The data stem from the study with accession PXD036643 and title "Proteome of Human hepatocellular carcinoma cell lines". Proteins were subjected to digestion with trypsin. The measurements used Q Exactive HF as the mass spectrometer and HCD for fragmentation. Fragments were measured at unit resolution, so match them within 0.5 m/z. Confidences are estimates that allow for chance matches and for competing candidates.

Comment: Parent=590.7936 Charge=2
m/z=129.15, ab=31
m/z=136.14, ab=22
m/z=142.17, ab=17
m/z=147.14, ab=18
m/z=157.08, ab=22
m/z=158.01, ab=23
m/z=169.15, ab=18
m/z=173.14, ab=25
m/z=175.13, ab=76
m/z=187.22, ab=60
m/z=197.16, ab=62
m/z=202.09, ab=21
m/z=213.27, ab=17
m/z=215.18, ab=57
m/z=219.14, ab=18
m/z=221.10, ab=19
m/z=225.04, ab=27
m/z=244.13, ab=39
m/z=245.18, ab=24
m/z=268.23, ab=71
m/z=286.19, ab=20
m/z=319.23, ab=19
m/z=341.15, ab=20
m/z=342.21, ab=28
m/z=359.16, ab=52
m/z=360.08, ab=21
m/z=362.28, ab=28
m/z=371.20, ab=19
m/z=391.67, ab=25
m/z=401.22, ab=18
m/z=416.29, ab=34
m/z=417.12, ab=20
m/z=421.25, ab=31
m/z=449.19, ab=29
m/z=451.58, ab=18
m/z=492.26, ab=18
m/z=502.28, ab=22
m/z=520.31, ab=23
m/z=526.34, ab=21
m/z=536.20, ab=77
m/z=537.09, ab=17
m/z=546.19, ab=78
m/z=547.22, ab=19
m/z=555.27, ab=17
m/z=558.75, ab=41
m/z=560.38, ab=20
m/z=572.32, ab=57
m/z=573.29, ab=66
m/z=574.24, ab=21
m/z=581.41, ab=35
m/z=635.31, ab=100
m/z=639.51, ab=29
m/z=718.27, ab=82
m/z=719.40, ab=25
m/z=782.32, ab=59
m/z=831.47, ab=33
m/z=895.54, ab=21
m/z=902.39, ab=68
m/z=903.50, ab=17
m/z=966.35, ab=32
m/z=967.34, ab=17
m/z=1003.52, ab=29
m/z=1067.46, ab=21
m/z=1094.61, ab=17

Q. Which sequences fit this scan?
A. ITALM(ox)VSC(cam)NR
Reliability: 99%

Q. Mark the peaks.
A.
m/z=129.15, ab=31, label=unknown
m/z=136.14, ab=22, label=unknown
m/z=142.17, ab=17, label=unknown
m/z=147.14, ab=18, label=unknown
m/z=157.08, ab=22, label=y_1-H2O
m/z=158.01, ab=23, label=unknown
m/z=169.15, ab=18, label=unknown
m/z=173.14, ab=25, label=unknown
m/z=175.13, ab=76, label=y_1
m/z=187.22, ab=60, label=a_2
m/z=197.16, ab=62, label=b_2-H2O
m/z=202.09, ab=21, label=unknown
m/z=213.27, ab=17, label=unknown
m/z=215.18, ab=57, label=b_2
m/z=219.14, ab=18, label=unknown
m/z=221.10, ab=19, label=unknown
m/z=225.04, ab=27, label=unknown
m/z=244.13, ab=39, label=unknown
m/z=245.18, ab=24, label=unknown
m/z=268.23, ab=71, label=b_3-H2O
m/z=286.19, ab=20, label=b_3
m/z=319.23, ab=19, label=unknown
m/z=341.15, ab=20, label=unknown
m/z=342.21, ab=28, label=unknown
m/z=359.16, ab=52, label=unknown
m/z=360.08, ab=21, label=unknown
m/z=362.28, ab=28, label=unknown
m/z=371.20, ab=19, label=a_4
m/z=391.67, ab=25, label=y_6^2
m/z=401.22, ab=18, label=unknown
m/z=416.29, ab=34, label=unknown
m/z=417.12, ab=20, label=unknown
m/z=421.25, ab=31, label=unknown
m/z=449.19, ab=29, label=y_3
m/z=451.58, ab=18, label=unknown
m/z=492.26, ab=18, label=unknown
m/z=502.28, ab=22, label=unknown
m/z=520.31, ab=23, label=unknown
m/z=526.34, ab=21, label=unknown
m/z=536.20, ab=77, label=y_4
m/z=537.09, ab=17, label=y_4 M+1
m/z=546.19, ab=78, label=b_5
m/z=547.22, ab=19, label=b_5 M+1
m/z=555.27, ab=17, label=unknown
m/z=558.75, ab=41, label=unknown
m/z=560.38, ab=20, label=unknown
m/z=572.32, ab=57, label=unknown
m/z=573.29, ab=66, label=unknown
m/z=574.24, ab=21, label=unknown
m/z=581.41, ab=35, label=unknown
m/z=635.31, ab=100, label=y_5
m/z=639.51, ab=29, label=unknown
m/z=718.27, ab=82, label=unknown
m/z=719.40, ab=25, label=unknown
m/z=782.32, ab=59, label=y_6
m/z=831.47, ab=33, label=unknown
m/z=895.54, ab=21, label=y_7
m/z=902.39, ab=68, label=unknown
m/z=903.50, ab=17, label=unknown
m/z=966.35, ab=32, label=y_8
m/z=967.34, ab=17, label=y_8 M+1
m/z=1003.52, ab=29, label=unknown
m/z=1067.46, ab=21, label=y_9
m/z=1094.61, ab=17, label=unknown

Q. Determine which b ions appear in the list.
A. b2, b3 and b5.

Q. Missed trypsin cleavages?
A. None.

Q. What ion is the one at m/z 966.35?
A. The peak at m/z 966.35 is the ion y_8, which here means the last 8 residues (ALMVSCNR), charge 1+.

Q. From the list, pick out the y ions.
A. y1, y3, y4, y5, y6, y7, y8 and y9.